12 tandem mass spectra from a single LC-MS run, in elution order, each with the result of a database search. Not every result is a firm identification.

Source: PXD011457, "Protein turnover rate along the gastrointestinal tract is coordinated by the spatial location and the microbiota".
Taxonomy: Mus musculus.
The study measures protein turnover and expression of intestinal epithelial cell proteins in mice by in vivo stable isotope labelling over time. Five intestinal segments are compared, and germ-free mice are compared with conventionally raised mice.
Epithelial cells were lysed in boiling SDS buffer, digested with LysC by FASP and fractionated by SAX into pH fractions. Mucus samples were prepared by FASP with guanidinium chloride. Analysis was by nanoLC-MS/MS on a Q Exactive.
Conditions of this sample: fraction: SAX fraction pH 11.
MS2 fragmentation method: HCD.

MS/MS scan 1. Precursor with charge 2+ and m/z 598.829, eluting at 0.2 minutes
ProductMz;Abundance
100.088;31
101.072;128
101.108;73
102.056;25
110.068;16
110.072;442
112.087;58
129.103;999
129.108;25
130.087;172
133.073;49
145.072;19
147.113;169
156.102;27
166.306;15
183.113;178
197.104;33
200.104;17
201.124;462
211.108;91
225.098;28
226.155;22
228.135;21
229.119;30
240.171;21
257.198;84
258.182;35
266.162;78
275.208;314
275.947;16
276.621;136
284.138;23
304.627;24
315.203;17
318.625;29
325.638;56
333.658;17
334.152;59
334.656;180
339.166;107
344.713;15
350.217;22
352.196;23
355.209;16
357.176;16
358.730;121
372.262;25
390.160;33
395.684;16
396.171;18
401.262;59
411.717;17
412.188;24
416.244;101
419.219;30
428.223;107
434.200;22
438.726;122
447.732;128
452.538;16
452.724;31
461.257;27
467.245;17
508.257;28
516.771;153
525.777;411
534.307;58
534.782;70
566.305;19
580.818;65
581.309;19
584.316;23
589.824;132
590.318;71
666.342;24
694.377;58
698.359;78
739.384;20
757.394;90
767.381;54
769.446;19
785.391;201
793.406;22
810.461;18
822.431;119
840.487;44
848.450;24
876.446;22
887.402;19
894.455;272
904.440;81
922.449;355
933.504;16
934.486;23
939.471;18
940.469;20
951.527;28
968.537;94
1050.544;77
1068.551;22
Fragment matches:
immonium Q 101.072
immonium K 101.108
a1 102.056
immonium H 110.072
immonium R-NH3 112.087
y1-H2O 129.103
y1-NH3 130.087
y1 147.113
int(SH-CO) 197.104
int(QA) 200.104
a2 201.124
b2-H2O 211.108
int(SH) 225.098
int(VQ) 228.135
b2 229.119
y2-H2O 257.198
y2-NH3 258.182
int(HK) 266.162
y2 275.208
b3-H2O 339.166
b3 357.176
b8-H2O++ 452.724
b9-H2O++ 516.771
b9++ 525.777
y9++ 534.307
b5-H2O 566.305
b5 584.316
prec-H2O++ 589.824
prec-NH3++ 590.318
b6 698.359
a7 757.394
b7-H2O 767.381
y6 769.446
b7 785.391
y7 840.487
a8 894.455
b8-H2O 904.440
b8 922.449
y8 968.537
b9 1050.544
Best match: EVQARNSHKK (near certain, 99%)
Theoretical neutral mass: 1195.6422 Da
Stretches of unproven order: none

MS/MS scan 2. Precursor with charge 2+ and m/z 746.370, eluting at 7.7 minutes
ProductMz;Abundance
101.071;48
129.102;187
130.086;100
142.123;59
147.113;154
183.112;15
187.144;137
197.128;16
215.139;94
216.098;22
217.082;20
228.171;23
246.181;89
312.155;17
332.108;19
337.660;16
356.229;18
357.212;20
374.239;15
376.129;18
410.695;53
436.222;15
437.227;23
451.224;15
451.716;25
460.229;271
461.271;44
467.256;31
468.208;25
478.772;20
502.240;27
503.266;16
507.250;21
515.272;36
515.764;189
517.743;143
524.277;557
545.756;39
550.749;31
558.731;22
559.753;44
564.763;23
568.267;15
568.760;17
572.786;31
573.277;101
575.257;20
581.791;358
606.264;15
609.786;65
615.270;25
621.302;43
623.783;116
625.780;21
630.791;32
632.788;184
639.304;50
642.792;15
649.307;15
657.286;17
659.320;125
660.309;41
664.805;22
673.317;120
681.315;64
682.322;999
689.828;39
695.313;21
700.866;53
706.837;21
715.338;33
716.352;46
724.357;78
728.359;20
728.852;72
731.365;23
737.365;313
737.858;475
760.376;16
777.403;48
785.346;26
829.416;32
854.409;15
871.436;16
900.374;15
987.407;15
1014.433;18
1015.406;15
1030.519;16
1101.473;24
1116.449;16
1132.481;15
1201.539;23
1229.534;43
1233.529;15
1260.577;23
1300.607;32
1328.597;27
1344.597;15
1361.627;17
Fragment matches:
immonium Q 101.071
y1-H2O 129.102
y1-NH3 130.086
y1 147.113
a2 187.144
b2-H2O 197.128
b2 215.139
int(SQ) 216.098
int(TD) 217.082
y2-H2O 228.171
y2 246.181
b3-H2O 312.155
int(TDD) 332.108
y3-H2O 356.229
y3-NH3 357.212
y3 374.239
int(C[+57.0215]SQ) 376.129
b7++ 436.222
y4 461.271
y7++ 467.256
y8-H2O++ 515.272
y8-NH3++ 515.764
y8++ 524.277
b9-H2O++ 550.749
b9++ 559.753
y9-H2O++ 572.786
y9-NH3++ 573.277
y9++ 581.791
b10-NH3++ 615.270
y5 621.302
b10++ 623.783
y10-NH3++ 630.791
y10++ 639.304
b11-NH3++ 664.805
b11++ 673.317
y11-NH3++ 681.315
y11++ 689.828
b6 715.338
prec-H2O++ 737.365
prec-NH3++ 737.858
y6-NH3 760.376
y6 777.403
b7-NH3 854.409
b7 871.436
b8-NH3 1014.433
y8-NH3 1030.519
b9-NH3 1101.473
b10-NH3 1229.534
y10-NH3 1260.577
b11-NH3 1328.597
y11-NH3 1361.627
Best match: ITDDNRRC[+57.0215]SQVK (near certain, 99%)
Theoretical neutral mass: 1490.7260 Da
Stretches of unproven order: none

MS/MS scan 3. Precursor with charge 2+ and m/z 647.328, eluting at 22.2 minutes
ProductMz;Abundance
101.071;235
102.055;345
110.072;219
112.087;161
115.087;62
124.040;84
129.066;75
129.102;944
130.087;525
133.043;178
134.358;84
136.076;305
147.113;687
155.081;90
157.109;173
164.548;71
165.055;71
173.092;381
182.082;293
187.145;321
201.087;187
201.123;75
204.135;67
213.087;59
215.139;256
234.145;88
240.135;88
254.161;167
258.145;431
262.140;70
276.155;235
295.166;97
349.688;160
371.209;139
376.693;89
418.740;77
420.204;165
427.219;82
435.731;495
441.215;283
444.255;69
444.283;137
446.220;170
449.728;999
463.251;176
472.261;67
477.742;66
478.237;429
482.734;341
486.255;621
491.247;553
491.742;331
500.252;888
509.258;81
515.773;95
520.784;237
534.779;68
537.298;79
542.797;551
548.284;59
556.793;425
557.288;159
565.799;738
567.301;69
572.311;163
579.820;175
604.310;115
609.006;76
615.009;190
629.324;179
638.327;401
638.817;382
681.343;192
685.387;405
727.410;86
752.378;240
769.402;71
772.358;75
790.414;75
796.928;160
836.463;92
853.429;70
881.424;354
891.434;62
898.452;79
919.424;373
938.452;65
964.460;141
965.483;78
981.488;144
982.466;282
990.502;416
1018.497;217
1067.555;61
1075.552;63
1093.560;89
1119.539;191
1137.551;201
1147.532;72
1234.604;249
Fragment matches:
immonium E 102.055
immonium R-NH3 112.087
immonium Y 136.076
y1 182.082
b2 254.161
y2 295.166
b6++ 349.688
b7-NH3++ 376.693
b8-NH3++ 441.215
b8++ 449.728
b9-H2O++ 491.247
b9-NH3++ 491.742
b9++ 500.252
b10-NH3++ 548.284
b10++ 556.793
b5-NH3 567.301
prec-H2O++ 638.327
prec-NH3++ 638.817
b6-NH3 681.343
b7-NH3 752.378
b7 769.402
b8-NH3 881.424
b8 898.452
b9-H2O 981.488
b9-NH3 982.466
y10-H2O 1119.539
y10 1137.551
Best match: RPRSSNAETLY (likely, 80%) / other (long shot, 20%)
Probably mixed in: AEQEARSFVEK (2+), giving y1 147.113, b2 201.087, y2 276.155, b7 772.358, y7 836.463, b8 919.424, b9 1018.497, y9 1093.560, b10 1147.532

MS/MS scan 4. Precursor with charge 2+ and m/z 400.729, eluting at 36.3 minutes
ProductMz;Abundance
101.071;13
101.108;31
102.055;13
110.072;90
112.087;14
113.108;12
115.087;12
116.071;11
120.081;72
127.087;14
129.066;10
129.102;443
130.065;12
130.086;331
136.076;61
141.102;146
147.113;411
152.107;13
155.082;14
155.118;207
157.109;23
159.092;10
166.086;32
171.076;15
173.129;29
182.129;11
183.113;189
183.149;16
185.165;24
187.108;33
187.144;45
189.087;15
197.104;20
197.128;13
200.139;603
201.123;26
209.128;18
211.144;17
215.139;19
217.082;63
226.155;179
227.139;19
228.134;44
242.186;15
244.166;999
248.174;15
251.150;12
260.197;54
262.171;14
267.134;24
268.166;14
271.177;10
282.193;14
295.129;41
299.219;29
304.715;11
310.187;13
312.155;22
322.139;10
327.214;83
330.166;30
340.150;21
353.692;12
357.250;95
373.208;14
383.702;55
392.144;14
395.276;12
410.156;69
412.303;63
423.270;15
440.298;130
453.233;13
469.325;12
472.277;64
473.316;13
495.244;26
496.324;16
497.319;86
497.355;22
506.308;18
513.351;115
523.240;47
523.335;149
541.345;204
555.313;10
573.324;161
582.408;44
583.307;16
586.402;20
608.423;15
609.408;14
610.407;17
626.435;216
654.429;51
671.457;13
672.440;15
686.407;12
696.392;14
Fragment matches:
immonium K 101.108
y1-H2O 129.102
y1-NH3 130.086
y1 147.113
int(IP-CO) 183.149
int(IT-CO) 187.144
int(TD-CO) 189.087
int(IT-H2O) 197.128
a2 200.139
int(IP) 211.144
int(IT) 215.139
int(TD) 217.082
y2-H2O 226.155
y2-NH3 227.139
b2 228.134
y2 244.166
b3-NH3 312.155
int(ITD) 330.166
y3 357.250
y4 472.277
y5-H2O 555.313
y5 573.324
y6 686.407
Best match: NITDIPK (near certain, 99%)
Theoretical neutral mass: 799.4440 Da
Stretches of unproven order: none
Probably mixed in: RGILTLK (2+), giving y2 260.197, b3 327.214, b4 440.298, b5 541.345, b6 654.429

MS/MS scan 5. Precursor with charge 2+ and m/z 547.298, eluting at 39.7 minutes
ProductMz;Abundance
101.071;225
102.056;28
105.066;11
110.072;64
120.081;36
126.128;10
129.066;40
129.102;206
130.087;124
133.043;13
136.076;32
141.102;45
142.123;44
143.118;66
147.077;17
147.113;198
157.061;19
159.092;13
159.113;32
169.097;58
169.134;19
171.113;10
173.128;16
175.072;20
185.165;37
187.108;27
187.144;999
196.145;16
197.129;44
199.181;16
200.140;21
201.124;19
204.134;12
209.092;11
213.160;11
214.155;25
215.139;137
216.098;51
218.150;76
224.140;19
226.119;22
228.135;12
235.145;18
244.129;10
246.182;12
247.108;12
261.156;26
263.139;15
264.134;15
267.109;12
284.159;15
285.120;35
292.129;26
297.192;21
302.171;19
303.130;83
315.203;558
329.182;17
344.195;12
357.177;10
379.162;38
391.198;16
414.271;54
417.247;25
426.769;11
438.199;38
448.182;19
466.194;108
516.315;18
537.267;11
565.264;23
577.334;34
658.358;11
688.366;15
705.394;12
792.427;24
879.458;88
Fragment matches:
immonium Q 101.071
y1-H2O 129.102
y1-NH3 130.087
immonium Y 136.076
int(PA-CO) 141.102
int(SS-CO) 147.077
y1 147.113
int(SS-H2O) 157.061
int(PA) 169.097
int(SS) 175.072
a2 187.144
b2-H2O 197.129
y2-H2O 200.140
y2-NH3 201.124
b2 215.139
int(SQ) 216.098
y2 218.150
int(YV-CO) 235.145
int(YV) 263.139
int(QY-CO) 264.134
b3-H2O 284.159
int(SSQ-H2O) 285.120
int(QY) 292.129
y3-H2O 297.192
b3 302.171
int(SSQ) 303.130
y3 315.203
int(SQY) 379.162
int(QYV) 391.198
y4 414.271
int(SSQY) 466.194
y5 577.334
y6-NH3 688.366
y6 705.394
y7 792.427
y8 879.458
Best match: TLSSQYVPAK (near certain, 99%)
Theoretical neutral mass: 1092.5815 Da
Stretches of unproven order: T1-L2

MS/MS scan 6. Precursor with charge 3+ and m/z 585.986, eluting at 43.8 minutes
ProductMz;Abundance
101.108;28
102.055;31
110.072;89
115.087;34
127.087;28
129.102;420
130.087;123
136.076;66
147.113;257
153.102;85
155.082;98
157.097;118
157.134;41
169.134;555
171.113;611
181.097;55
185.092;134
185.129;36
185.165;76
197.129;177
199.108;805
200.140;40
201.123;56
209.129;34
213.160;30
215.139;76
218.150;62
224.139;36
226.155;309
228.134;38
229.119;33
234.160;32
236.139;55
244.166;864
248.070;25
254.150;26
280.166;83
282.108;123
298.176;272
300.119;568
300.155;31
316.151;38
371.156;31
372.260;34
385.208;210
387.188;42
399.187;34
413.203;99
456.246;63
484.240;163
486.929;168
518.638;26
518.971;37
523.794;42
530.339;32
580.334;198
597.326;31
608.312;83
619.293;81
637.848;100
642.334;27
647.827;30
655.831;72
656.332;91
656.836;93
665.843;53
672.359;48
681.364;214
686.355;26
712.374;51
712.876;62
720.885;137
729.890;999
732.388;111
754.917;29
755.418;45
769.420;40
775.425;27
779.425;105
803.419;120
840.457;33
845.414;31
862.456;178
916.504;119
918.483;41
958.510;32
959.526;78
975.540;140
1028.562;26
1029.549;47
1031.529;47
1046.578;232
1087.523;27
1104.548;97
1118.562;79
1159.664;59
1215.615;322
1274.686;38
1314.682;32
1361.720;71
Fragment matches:
immonium K 101.108
y1-H2O 129.102
y1-NH3 130.087
y1 147.113
int(PS-CO) 157.097
int(IA-CO) 157.134
int(PV-CO) 169.134
a2 171.113
b2-H2O 181.097
int(PS) 185.092
int(IA) 185.129
int(PV) 197.129
b2 199.108
int(IS) 201.123
y2-H2O 226.155
int(DI) 229.119
y2 244.166
int(SC[+57.0215]) 248.070
b3-H2O 280.166
int(PSD-H2O) 282.108
b3 298.176
int(PSD) 300.119
int(DIA) 300.155
int(SDI) 316.151
y3 372.260
int(SDIA) 387.188
int(VPSD) 399.187
int(PSDI) 413.203
int(PSDIA) 484.240
y13+++ 486.929
y9++ 523.794
y10++ 580.334
int(PSDIAI) 597.326
y11++ 637.848
y12-H2O++ 672.359
y12++ 681.364
y13-H2O++ 720.885
y13++ 729.890
y6 775.425
y14++ 779.425
y7 862.456
y8-NH3 958.510
y8 975.540
y9-H2O 1028.562
y9-NH3 1029.549
y9 1046.578
y10 1159.664
y11 1274.686
y12 1361.720
Best match: TPVPSDIAISRSC[+57.0215]KPK (near certain, 99%)
Theoretical neutral mass: 1754.9349 Da
Stretches of unproven order: T1-P2, R11-C13

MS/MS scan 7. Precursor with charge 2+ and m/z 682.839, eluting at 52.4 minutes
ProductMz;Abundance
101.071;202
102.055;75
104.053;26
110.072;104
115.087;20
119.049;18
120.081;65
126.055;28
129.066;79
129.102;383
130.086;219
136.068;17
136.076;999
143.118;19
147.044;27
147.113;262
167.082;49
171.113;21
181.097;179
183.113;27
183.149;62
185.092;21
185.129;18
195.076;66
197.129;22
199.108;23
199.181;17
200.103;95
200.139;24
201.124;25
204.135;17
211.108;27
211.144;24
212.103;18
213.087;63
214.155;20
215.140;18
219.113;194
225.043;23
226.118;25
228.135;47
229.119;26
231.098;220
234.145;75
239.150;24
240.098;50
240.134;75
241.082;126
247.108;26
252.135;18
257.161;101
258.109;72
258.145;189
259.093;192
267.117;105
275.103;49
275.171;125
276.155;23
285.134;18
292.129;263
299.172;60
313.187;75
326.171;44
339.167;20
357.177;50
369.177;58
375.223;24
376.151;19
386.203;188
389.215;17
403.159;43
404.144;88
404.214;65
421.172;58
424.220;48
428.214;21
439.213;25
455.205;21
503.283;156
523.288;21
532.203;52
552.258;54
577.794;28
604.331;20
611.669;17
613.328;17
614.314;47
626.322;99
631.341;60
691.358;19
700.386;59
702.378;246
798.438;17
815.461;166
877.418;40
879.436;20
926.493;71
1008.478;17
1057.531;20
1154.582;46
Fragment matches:
immonium Q 101.071
a1 102.055
y1-H2O 129.102
y1-NH3 130.086
immonium Y 136.076
y1 147.113
int(LA) 185.129
int(AQ) 200.103
int(QV-CO) 200.139
int(VE-CO) 201.124
int(VE-H2O) 211.108
int(QV) 228.135
int(VE) 229.119
a2 231.098
int(EQ-H2O) 240.098
b2-H2O 241.082
y2-H2O 257.161
int(EQ) 258.109
y2-NH3 258.145
b2 259.093
y2 275.171
int(YQ) 292.129
int(AQV) 299.172
int(QLA) 313.187
int(QVE-H2O) 339.167
int(QVE) 357.177
y3-H2O 386.203
int(EYQ-H2O) 403.159
b3-H2O 404.144
y3 404.214
int(EYQ) 421.172
int(AQVE) 428.214
y4 503.283
b4-H2O 532.203
y5-H2O 613.328
y5-NH3 614.314
y5 631.341
y6 702.378
y7-NH3 798.438
y7 815.461
y8-NH3 926.493
Best match: EEYQLAQVEQK (near certain, 99%)
Theoretical neutral mass: 1363.6620 Da
Stretches of unproven order: Y3-Q4

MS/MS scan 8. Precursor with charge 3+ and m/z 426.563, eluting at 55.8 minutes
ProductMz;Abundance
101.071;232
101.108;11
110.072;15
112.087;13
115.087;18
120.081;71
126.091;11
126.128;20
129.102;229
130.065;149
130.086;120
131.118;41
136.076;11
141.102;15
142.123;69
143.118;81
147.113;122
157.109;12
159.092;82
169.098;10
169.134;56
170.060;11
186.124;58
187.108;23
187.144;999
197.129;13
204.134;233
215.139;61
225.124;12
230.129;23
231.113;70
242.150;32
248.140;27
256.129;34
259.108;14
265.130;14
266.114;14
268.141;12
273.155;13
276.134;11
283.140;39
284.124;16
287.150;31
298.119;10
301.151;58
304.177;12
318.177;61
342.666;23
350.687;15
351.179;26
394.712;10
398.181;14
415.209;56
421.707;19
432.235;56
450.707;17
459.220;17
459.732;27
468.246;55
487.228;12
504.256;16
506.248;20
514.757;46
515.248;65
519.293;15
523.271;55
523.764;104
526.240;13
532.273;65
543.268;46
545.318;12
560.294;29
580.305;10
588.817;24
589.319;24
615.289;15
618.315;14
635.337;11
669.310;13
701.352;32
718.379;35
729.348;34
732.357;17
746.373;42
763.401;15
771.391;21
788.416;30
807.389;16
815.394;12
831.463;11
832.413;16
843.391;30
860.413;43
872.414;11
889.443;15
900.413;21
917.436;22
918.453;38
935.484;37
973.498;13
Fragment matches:
immonium Q 101.071
immonium K 101.108
immonium R-NH3 112.087
immonium F 120.081
y1-H2O 129.102
y1-NH3 130.086
y1 147.113
immonium W 159.092
y2-H2O 186.124
y2-NH3 187.108
a2 187.144
b2-H2O 197.129
y2 204.134
b2 215.139
int(LQ) 242.150
int(QF-CO) 248.140
int(QF) 276.134
y3-NH3 301.151
int(FR) 304.177
y3 318.177
y6++ 394.712
int(QFR) 432.235
y7-NH3++ 459.732
y7++ 468.246
y4-NH3 487.228
y4 504.256
y8-NH3++ 523.764
y8++ 532.273
int(LQFR) 545.318
int(QFRQ) 560.294
y9-NH3++ 580.305
y9++ 588.817
y9++ 13C 589.319
y5-NH3 615.289
int(FRQW) 618.315
y6-NH3 771.391
y6 788.416
y7-NH3 918.453
y7 935.484
Best match: TLQFRQWNGK (near certain, 99%)
Theoretical neutral mass: 1276.6677 Da
Stretches of unproven order: R5-Q6

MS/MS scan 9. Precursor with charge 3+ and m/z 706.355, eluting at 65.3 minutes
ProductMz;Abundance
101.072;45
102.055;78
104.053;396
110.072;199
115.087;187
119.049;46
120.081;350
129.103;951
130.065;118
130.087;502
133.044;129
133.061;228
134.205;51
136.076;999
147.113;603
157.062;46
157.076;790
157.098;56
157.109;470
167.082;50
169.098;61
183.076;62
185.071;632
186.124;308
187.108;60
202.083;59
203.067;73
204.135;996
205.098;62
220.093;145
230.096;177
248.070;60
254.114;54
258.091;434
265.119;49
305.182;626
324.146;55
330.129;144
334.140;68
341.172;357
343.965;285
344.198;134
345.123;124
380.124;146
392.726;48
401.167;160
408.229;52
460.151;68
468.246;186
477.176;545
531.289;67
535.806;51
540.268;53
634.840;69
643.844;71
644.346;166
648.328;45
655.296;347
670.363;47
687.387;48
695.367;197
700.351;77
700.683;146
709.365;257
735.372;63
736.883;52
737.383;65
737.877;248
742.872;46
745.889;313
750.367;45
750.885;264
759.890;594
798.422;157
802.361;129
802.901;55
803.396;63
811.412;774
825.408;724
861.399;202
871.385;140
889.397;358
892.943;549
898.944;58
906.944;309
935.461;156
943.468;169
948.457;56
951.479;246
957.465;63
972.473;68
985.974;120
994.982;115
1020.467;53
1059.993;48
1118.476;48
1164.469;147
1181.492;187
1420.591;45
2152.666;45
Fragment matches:
immonium Q 101.072
immonium M 104.053
y1-H2O 129.103
y1-NH3 130.087
immonium Y 136.076
y1 147.113
y2-H2O 186.124
y2-NH3 187.108
y2 204.135
y3 305.182
b6++ 344.198
b7++ 408.229
y4 468.246
b5 531.289
b12-H2O++ 634.840
b12++ 643.844
b6-NH3 670.363
b6 687.387
prec-H2O+++ 700.351
prec-NH3+++ 700.683
b13++ 709.365
b14-H2O++ 750.885
b14++ 759.890
b7-NH3 798.422
b15++ 825.408
b16++ 906.944
b17-H2O++ 948.457
b17++ 957.465
y18-NH3++ 972.473
b18++ 985.974
Best match: RSSSLRQPSVTSMTMYTGK (near certain, 99%)
Theoretical neutral mass: 2116.0405 Da
Stretches of unproven order: R1-L5, P8-S12

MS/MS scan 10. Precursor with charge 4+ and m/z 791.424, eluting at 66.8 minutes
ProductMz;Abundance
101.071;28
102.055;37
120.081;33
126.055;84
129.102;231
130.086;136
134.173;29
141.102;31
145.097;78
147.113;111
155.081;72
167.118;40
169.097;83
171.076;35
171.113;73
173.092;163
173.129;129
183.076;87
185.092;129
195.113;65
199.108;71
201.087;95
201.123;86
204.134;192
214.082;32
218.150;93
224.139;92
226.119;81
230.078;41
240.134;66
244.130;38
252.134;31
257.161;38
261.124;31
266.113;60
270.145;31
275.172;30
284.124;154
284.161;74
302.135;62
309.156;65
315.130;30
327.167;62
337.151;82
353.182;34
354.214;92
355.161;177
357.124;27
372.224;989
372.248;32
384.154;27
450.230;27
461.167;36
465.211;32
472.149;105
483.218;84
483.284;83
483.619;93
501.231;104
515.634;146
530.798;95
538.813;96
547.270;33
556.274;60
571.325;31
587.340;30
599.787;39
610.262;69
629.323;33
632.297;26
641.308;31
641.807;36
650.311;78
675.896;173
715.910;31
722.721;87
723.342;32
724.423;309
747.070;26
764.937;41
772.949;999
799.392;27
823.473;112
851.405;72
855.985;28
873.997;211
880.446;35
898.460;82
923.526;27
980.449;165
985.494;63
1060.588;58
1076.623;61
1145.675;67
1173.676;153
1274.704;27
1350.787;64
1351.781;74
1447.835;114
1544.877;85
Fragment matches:
immonium Q 101.071
a1 102.055
y1-H2O 129.102
y1-NH3 130.086
int(PA-CO) 141.102
y1 147.113
int(PP-CO) 167.118
int(PA) 169.097
int(PT-CO) 171.113
a2 173.092
int(TV-CO) 173.129
b2-H2O 183.076
int(PP) 195.113
int(PT) 199.108
b2 201.087
int(TV) 201.123
y2 204.134
int(PAG) 226.119
int(ATA) 244.130
int(PTA-H2O) 252.134
y3-H2O 257.161
int(PTA) 270.145
y3 275.172
b3-H2O 284.124
b3 302.135
y4-H2O 354.214
b4-H2O 355.161
y4 372.224
b5-H2O 483.218
y14+++ 483.284
y14+++ 13C 483.619
b5 501.231
y15+++ 515.634
b12-H2O++ 556.274
b13-H2O++ 599.787
b6 629.323
b14-H2O++ 650.311
y13++ 675.896
y14-NH3++ 715.910
y14++ 724.423
y15++ 772.949
y16++ 823.473
y17++ 873.997
b9-H2O 880.446
b9 898.460
y18++ 923.526
b10 985.494
y13 1350.787
y13 13C 1351.781
y14 1447.835
y15 1544.877
Best match: EATAQKPTASSGSTVTTPPPLVRGTQNIPAGK (near certain, 99%)
Theoretical neutral mass: 3161.6681 Da
Stretches of unproven order: E1-A2, A4-Q5, P7-A9, S11-T14, P20-I28

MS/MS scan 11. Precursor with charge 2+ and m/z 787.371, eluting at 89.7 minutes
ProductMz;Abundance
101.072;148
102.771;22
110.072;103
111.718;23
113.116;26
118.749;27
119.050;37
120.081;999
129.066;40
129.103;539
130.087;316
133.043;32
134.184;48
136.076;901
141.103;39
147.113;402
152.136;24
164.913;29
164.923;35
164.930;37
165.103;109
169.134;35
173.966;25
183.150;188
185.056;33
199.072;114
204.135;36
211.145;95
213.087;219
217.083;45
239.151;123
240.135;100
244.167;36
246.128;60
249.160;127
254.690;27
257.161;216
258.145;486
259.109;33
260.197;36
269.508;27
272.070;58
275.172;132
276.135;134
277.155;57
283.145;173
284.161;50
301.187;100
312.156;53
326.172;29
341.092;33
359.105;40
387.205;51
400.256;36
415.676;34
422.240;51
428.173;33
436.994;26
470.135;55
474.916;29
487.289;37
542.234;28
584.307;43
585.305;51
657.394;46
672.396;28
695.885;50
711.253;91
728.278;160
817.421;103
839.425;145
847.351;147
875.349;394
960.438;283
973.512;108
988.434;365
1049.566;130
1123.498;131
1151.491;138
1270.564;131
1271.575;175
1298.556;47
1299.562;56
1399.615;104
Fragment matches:
immonium Q 101.072
y1-H2O 129.103
y1-NH3 130.087
immonium C(cam) 133.043
y1 147.113
y2 244.167
b2 272.070
y3-NH3 284.161
y3 301.187
b3-H2O 341.092
b3 359.105
y4 400.256
b4-H2O 470.135
y5 487.289
y7 657.394
y8 817.421
y10 973.512
Best match: [-17.0265]-QC[+57.0215]SELGVC[+57.0215]AVSVGPK (very likely, 90%)
Theoretical neutral mass: 1572.7276 Da
Stretches of unproven order: Q1-C2, E4-L5, G6-V7, A9-V10

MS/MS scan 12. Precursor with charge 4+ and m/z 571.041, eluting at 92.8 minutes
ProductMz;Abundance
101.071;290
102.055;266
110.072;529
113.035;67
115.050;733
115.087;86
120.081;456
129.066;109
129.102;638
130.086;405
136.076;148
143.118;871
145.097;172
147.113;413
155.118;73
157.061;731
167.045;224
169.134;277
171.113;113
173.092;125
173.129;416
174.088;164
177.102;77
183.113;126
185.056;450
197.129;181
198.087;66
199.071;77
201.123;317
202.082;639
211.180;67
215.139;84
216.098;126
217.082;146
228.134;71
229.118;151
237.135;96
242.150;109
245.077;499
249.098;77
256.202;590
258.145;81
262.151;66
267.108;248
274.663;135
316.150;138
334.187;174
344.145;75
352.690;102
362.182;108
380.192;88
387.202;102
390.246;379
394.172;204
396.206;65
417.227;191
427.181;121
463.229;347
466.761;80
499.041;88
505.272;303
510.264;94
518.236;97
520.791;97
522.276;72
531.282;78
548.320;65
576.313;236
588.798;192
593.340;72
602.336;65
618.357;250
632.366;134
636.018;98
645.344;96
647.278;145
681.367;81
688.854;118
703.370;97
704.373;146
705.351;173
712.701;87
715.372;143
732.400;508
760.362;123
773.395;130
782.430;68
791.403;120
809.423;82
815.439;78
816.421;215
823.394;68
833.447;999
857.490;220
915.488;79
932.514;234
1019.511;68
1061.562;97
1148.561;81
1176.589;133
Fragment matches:
immonium Q 101.071
immonium E 102.055
immonium H 110.072
y1-H2O 129.102
y1-NH3 130.086
y1 147.113
a2 174.088
b2-NH3 185.056
b2 202.082
int(SLD) 316.150
int(PVH) 334.187
int(DEV) 344.145
b4-H2O 380.192
y3 390.246
y7++ 417.227
int(PVHE) 463.229
y8++ 466.761
y4 505.272
b5-NH3 518.236
y9-H2O++ 522.276
y9++ 531.282
int(PVHEI) 576.313
y10++ 588.798
y5 618.357
y11++ 645.344
b6-NH3 647.278
y12++ 688.854
int(PVHEIQ) 704.373
y6-NH3 715.372
y6 732.400
b7-NH3 760.362
y14++ 809.423
y7-H2O 815.439
y7-NH3 816.421
b15-H2O++ 823.394
y7 833.447
y8-NH3 915.488
y8 932.514
y9 1061.562
y10 1176.589
Best match: SNPVHEIQSLDEVTNLDRSK (near certain, 99%)
Theoretical neutral mass: 2280.1346 Da
Stretches of unproven order: S1-N2, P3-E6, I7-Q8, R18-S19